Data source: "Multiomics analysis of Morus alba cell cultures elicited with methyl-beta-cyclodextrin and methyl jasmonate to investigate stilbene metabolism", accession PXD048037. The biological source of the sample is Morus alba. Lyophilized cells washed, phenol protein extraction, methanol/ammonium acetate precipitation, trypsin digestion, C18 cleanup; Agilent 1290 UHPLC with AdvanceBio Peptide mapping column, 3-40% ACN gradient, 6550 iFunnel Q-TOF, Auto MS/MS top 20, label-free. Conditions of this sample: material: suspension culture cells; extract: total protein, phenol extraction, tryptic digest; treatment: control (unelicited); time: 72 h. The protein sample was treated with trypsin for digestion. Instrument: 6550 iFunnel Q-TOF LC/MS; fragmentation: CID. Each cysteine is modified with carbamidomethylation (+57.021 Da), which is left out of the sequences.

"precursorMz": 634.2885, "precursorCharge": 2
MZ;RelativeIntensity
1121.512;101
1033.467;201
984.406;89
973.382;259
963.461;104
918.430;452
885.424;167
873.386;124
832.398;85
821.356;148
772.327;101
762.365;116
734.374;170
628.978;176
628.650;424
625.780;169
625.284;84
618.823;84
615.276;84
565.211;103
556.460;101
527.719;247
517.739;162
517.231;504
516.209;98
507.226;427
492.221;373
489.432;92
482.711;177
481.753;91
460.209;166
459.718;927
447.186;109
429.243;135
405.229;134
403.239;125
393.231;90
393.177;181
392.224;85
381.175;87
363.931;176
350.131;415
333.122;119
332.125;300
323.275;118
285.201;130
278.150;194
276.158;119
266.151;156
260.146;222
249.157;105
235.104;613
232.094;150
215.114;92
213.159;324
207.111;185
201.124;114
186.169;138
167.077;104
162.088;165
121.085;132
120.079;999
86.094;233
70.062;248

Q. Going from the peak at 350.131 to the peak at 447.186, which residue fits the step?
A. Observed difference: 97.055. Matching residue: proline (P). Residue mass: 97.053.

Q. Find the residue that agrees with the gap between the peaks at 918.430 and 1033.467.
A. gap=115.037; residue=aspartate (D); residue mass=115.027

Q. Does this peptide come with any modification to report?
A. No, nothing to report.

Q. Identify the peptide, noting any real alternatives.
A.
1. FSDPSVQNDMK [99%]

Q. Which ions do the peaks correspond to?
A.
m/z 70.062: P immonium
m/z 120.079: F immonium
m/z 207.111: a2
m/z 235.104: b2
m/z 278.150: y2
m/z 332.125: b3-H2O
m/z 350.131: b3
m/z 393.177: y3
m/z 447.186: b4
m/z 459.718: y8(2+)
m/z 507.226: y4
m/z 516.209: b5-H2O
m/z 517.231: y9(2+)
m/z 615.276: b6-H2O
m/z 625.284: p-H2O(2+)
m/z 625.780: p-NH3(2+)
m/z 918.430: y8
m/z 973.382: b9-NH3
m/z 1033.467: y9

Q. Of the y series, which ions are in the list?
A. y2, y3, y4, y8 and y9.